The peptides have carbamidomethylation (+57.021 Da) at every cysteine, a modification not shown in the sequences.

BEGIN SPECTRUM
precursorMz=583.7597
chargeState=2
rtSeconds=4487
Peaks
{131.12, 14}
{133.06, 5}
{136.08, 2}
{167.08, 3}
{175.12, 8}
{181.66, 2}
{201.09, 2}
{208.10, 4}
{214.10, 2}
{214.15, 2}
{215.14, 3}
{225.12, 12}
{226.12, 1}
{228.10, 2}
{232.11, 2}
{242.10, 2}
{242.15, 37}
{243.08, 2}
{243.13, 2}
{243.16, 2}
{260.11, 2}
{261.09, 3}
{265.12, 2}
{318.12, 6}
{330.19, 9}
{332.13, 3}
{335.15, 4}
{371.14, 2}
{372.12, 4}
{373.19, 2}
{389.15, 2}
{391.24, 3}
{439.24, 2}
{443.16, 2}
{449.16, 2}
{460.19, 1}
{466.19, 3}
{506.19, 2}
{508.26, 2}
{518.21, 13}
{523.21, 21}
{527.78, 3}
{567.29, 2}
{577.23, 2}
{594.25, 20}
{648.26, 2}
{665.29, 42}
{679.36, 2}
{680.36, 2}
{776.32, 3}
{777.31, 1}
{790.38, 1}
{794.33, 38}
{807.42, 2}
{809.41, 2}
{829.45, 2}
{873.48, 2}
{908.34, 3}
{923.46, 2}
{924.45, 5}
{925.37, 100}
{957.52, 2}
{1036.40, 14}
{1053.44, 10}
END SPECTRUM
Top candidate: IQMEAAGMCR (99%)
Modifications: only the fixed ones | Molecular formula: C45H79N15O15S3 | Calculated monoisotopic mass: 1165.5042 Da | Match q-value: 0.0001 | Source protein: Alcohol dehydrogenase B (adhB, P9WQC7) | Position in protein: 32-41
Peak labels: 175.12 (y1); 335.15 (y2); 466.19 (y3); 523.21 (y4); 594.25 (y5); 665.29 (y6); 794.33 (y7); 925.37 (y8); 1053.44 (y9); 242.15 (b2); 373.19 (b3); 318.12 (y2-NH3); 506.19 (y4-NH3); 577.23 (y5-NH3); 648.26 (y6-NH3); 776.32 (y7-H2O); 777.31 (y7-NH3); 908.34 (y8-NH3); 1036.40 (y9-NH3); 518.21 (y9-H2O²⁺); 225.12 (b2-NH3); 214.15 (a2); 201.09 (int(EA)); 232.11 (int(QM-CO)); 243.08 (int(ME-H2O)); 260.11 (int(QM)); 261.09 (int(ME)); 332.13 (int(MEA)); 371.14 (int(QME-H2O)); 389.15 (int(QME))

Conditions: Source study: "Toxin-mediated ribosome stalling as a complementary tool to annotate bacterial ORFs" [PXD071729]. The specimen is from Mycobacterium tuberculosis H37Rv. Protease for the digest: trypsin. Tandem mass spectra were obtained on Orbitrap Eclipse.